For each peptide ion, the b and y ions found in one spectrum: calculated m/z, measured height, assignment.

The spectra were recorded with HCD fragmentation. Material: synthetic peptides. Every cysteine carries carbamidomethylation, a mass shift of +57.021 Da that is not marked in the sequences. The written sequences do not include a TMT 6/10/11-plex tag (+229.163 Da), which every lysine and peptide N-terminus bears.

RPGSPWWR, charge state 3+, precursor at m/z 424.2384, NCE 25
175.119;1.000 = y1
455.758;0.860 = b6^2
644.330;0.850 = y4
322.669;0.740 = y4^2
548.798;0.710 = b7^2
314.192;0.470 = b4^2
547.278;0.320 = y3
361.198;0.220 = y2
193.639;0.210 = b1^2
885.437;0.190 = y7
910.510;0.150 = b6
443.222;0.090 = y7^2
270.676;0.070 = b3^2
386.271;0.070 = b1
731.362;0.070 = y5
362.719;0.050 = b5^2
788.384;0.040 = y6
366.185;0.030 = y5^2

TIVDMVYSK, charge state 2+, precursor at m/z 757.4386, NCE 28
658.397;1.000 = b4
856.480;0.760 = y5
626.371;0.490 = y3
444.302;0.450 = b2
725.440;0.390 = y4
543.370;0.380 = b3
331.218;0.350 = b1
376.276;0.340 = y1
463.308;0.320 = y2
888.506;0.320 = b6
971.507;0.280 = y6
789.438;0.260 = b5
1070.575;0.210 = y7
1051.570;0.130 = b7
1183.659;0.130 = y8
1138.602;0.100 = b8

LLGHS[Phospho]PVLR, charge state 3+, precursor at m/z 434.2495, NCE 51
343.254;1.000 = b1
175.119;0.600 = y1
456.338;0.390 = b2
513.360;0.390 = b3
484.324;0.240 = y4
288.203;0.140 = y2
387.271;0.100 = y3

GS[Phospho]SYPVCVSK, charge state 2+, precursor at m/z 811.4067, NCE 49
287.192;1.000 = b1
463.308;0.540 = y2
376.276;0.470 = y1
562.376;0.130 = y3
722.407;0.120 = y4
918.528;0.070 = y6
454.190;0.060 = b2
821.475;0.040 = y5

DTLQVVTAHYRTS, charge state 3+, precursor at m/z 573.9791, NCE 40
687.387;1.000 = b4
559.329;0.660 = b3
446.245;0.520 = b2
835.406;0.420 = y7
786.456;0.260 = b5
526.262;0.240 = y4
663.321;0.200 = y5
734.358;0.180 = y6
332.164;0.170 = y5^2
934.474;0.170 = y8
345.197;0.090 = b1
363.199;0.050 = y3
367.683;0.050 = y6^2
1033.542;0.050 = y9
418.206;0.030 = y7^2
885.524;0.030 = b6
467.741;0.020 = y8^2
207.098;0.010 = y2

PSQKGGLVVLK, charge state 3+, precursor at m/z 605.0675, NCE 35
613.387;1.000 = b8^2
376.276;0.882 = y1
563.853;0.824 = b7^2
662.921;0.706 = b9^2
489.360;0.588 = y2
588.428;0.529 = y3
450.289;0.294 = b4^2
507.311;0.294 = b6^2
687.497;0.294 = y4
719.463;0.294 = b10^2
700.474;0.235 = y9^2
636.444;0.177 = y8^2
914.624;0.177 = y7
414.255;0.118 = b2
478.800;0.118 = b5^2
542.314;0.118 = b3
743.990;0.118 = y10^2

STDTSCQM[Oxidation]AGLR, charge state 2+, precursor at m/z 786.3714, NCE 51
175.119;1.000 = y1
533.277;0.920 = b3
634.325;0.330 = b4
721.357;0.310 = b5
416.262;0.270 = y4
317.202;0.230 = b1
345.224;0.150 = y3
881.387;0.150 = b6
418.250;0.140 = b2
1009.446;0.090 = b7
288.203;0.070 = y2

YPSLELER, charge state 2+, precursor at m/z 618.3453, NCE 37
843.457;1.000 = y7
175.119;0.670 = y1
393.234;0.630 = b1
819.445;0.550 = b5
417.246;0.250 = y3
690.402;0.210 = b4
1061.572;0.180 = b7
577.318;0.150 = b3
932.529;0.150 = b6
746.404;0.090 = y6
304.162;0.050 = y2
659.372;0.040 = y5
546.288;0.030 = y4
422.232;0.020 = y7^2
490.286;0.020 = b2

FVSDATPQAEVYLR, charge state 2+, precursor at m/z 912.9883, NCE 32
678.366;1.000 = b4
377.239;0.938 = b1
850.451;0.812 = b6
1147.611;0.625 = y10
476.307;0.562 = b2
175.119;0.438 = y1
975.526;0.438 = y8
550.335;0.375 = y4
1349.670;0.375 = y12
749.403;0.312 = b5
1448.738;0.250 = y13
563.339;0.188 = b3
679.377;0.188 = y5
451.266;0.125 = y3
750.414;0.125 = y6
1076.573;0.125 = y9
1262.638;0.125 = y11
1275.642;0.125 = b10
288.203;0.062 = y2
1075.562;0.062 = b8
1374.710;0.062 = b11

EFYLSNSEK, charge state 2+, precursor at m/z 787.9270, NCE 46
359.213;1.000 = b1
506.281;0.610 = b2
669.345;0.320 = b3
376.276;0.230 = y1
782.429;0.080 = b4
592.350;0.060 = y3
793.425;0.060 = y5
706.393;0.030 = y4
869.461;0.030 = b5
906.509;0.020 = y6
983.504;0.010 = b6

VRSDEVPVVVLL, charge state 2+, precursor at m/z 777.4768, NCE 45
506.785;1.000 = b7^2
458.258;0.340 = b6^2
556.319;0.320 = b8^2
687.399;0.240 = b4
816.441;0.230 = b5
915.510;0.180 = b6
1111.631;0.110 = b8
245.186;0.080 = y2
329.239;0.040 = b1
443.323;0.040 = y4
605.853;0.040 = b9^2
1210.699;0.030 = b9
132.102;0.020 = y1
485.340;0.020 = b2
1012.562;0.020 = b7
572.372;0.010 = b3